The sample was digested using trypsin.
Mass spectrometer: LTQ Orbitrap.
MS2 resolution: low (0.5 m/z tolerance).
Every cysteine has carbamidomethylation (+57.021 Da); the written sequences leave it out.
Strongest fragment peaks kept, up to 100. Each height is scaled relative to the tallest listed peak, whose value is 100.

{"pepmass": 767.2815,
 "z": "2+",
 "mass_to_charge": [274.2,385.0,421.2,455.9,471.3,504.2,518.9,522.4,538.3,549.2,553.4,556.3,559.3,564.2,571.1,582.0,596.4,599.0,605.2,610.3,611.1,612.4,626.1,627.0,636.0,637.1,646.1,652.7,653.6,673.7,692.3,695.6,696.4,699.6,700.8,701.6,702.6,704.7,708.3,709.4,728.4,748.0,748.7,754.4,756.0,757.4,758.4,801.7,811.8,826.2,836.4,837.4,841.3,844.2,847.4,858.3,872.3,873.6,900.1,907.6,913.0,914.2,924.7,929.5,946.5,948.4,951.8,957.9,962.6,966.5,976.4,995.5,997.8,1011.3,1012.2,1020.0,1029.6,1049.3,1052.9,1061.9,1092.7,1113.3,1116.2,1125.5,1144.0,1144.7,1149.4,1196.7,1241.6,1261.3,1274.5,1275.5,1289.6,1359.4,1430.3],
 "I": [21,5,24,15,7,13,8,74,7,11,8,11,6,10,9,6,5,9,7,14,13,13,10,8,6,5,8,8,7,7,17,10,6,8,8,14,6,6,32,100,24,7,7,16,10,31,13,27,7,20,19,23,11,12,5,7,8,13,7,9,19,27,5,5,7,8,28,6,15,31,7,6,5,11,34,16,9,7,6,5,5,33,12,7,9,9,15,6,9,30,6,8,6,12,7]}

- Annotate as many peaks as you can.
  y2 +VR = 274.2, y3 +M(ox) = 421.2, y4 +T = 522.4, y5 +W = 708.3, y6 +E = 837.4, y7 +E = 966.5, y9 2+ +NE = 605.2, b6 = 826.2, b7 +W = 1012.2, b8 +T = 1113.3, b10 +M(ox)V = 1359.4, y4-H2O = 504.2, y7-H2O = 948.4, b7-H3PO4 = 914.2, b10-H3PO4 = 1261.3

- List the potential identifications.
  #1 (ac)-S(ph)DNEEEWTM(ox)VR	99%

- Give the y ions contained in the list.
  y2, y3, y4, y5, y6, y7 and y9.